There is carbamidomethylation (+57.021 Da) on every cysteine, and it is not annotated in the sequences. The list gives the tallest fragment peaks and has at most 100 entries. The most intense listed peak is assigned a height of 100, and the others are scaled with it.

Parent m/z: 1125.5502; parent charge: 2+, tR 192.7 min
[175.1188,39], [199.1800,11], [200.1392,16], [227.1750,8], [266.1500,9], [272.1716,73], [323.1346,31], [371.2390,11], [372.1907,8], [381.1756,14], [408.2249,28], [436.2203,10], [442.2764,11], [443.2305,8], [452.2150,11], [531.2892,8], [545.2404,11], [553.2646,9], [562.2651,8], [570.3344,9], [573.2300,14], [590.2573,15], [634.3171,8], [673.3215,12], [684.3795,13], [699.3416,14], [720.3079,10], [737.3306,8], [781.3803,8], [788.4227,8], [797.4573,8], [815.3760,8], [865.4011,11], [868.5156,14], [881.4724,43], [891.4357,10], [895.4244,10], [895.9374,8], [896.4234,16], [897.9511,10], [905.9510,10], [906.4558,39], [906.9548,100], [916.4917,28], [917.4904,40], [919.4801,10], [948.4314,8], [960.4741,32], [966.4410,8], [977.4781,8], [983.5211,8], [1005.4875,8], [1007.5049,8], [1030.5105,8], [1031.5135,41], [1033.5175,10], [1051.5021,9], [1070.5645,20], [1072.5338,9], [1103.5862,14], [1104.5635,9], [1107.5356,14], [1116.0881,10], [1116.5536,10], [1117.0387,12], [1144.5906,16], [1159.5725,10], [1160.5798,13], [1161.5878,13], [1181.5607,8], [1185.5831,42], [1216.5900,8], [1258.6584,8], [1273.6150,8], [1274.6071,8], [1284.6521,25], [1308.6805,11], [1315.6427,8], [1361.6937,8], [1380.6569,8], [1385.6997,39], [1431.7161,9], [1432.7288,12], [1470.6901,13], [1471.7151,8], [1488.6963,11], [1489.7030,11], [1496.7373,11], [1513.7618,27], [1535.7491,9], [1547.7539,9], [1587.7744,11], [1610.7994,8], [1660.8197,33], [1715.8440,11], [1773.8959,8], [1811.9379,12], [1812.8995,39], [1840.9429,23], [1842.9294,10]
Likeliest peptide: AAGM[+31.9898]NLFQTVDSDALNQAVPR
ID confidence: strong, 85%
PTMs: dioxidation on M4; Formula: C94H152N28O34S; Precursor mass error: +5.0 ppm; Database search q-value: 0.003; Precursor neutral mass: 2249.086 Da; Order not fixed by the main ion series: A1-N5
Labelled peaks: 175.1188 = y1, 272.1716 = y2, 371.2390 = y3, 442.2764 = y4, 562.2651 = a6, 570.3344 = y5, 573.2300 = b6-NH3, 590.2573 = b6, 634.3171 = y12-NH3^2, 684.3795 = y6, 720.3079 = b7-NH3, 737.3306 = b7, 797.4573 = y7, 865.4011 = b8, 868.5156 = y8, 948.4314 = b9-H2O, 966.4410 = b9, 983.5211 = y9, 1070.5645 = y10, 1116.5536 = precursor-H2O^2, 1117.0387 = precursor-NH3^2, 1185.5831 = y11, 1284.6521 = y12, 1385.6997 = y13, 1496.7373 = y14-NH3, 1513.7618 = y14, 1660.8197 = y15, 1773.8959 = y16

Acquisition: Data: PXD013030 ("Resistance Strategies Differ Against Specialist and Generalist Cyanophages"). Experimental condition: organism: Synechococcus; treatment: uninfected. Peptides were produced with trypsin as the protease. How were the spectra acquired? On Q Exactive, using HCD.